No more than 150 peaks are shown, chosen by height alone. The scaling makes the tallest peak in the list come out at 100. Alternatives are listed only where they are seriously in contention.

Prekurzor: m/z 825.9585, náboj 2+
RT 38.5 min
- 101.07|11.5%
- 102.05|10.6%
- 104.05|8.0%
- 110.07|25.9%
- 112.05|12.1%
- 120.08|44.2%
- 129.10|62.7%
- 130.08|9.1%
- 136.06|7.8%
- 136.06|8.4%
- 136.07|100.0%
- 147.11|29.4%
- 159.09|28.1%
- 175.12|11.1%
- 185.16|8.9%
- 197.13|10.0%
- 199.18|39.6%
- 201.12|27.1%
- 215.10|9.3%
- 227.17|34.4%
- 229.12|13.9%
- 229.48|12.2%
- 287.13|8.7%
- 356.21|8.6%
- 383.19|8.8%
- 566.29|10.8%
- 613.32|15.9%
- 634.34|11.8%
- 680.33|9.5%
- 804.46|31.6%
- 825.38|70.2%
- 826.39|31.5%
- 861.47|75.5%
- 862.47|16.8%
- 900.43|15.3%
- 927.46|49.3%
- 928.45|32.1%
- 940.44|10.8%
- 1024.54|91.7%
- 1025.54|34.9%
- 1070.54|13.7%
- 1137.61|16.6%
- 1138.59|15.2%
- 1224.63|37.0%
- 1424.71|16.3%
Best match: LIEASLYGGISSAITR
ID confidence: 99%
Mods: none; Molecular formula: C73H123N19O24; Calculated monoisotopic mass: 1649.8988 Da; Bond coverage: 9 of 15; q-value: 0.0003; Taxon: Vibrio cholerae
Ion assignments:
* 102.05 = Imm-E
* 136.07 = Imm-Y
* 175.12 = y1
* 199.18 = a2
* 201.12 = int SL
* 227.17 = b2
* 356.21 = b3
* 634.34 = y6
* 804.46 = y8
* 861.47 = y9
* 862.47 = y9 M+1
* 1024.54 = y10
* 1025.54 = y10 M+1
* 1137.61 = y11
* 1224.63 = y12
* 1424.71 = y14

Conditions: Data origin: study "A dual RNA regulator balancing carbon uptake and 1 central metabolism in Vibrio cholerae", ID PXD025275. Sample source (organism): Vibrio cholerae O1 biovar El Tor str. N16961. Conditions of this sample: material: cell lysate immunoprecipitate; genotype: wild type with empty vector control; treatment: anti-FLAG pull-down; medium: LB; time: mid-log phase. The digestion used trypsin. MS instrument: Q Exactive Plus | fragmentation: HCD.